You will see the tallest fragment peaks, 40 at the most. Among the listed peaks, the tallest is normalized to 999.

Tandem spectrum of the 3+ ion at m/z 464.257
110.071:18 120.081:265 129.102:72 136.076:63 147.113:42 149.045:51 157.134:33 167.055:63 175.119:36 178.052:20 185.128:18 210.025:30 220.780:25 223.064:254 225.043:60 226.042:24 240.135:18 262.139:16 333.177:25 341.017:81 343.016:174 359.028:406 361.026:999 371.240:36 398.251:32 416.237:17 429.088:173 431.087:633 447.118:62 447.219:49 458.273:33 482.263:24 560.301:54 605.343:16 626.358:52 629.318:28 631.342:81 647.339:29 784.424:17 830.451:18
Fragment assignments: 147.113 = y1 +K | 262.139 = y2 +D | 333.177 = y3 +A | 447.219 = y4 +N | 560.301 = y5 +L | 631.342 = y6 +A | 647.339 = b5 | 416.237 = b7++ +LA | 129.102 = y1-H2O | 240.135 = b2-H2O | 482.263 = b4-H2O | 120.081 = Imm-F
Best match: EKEIFLALNADK, firm, 99%
Formula: C63H103N15O20; Cleavages seen: 7 of 11; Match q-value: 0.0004; Precursor neutral mass: 1389.749 Da; Order taken from the database: E1-F5

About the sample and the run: The digestion used trypsin. Run on Orbitrap Fusion. These are deconvoluted peaks, so an ion of higher charge, the precursor included, can appear at its 1+ m/z.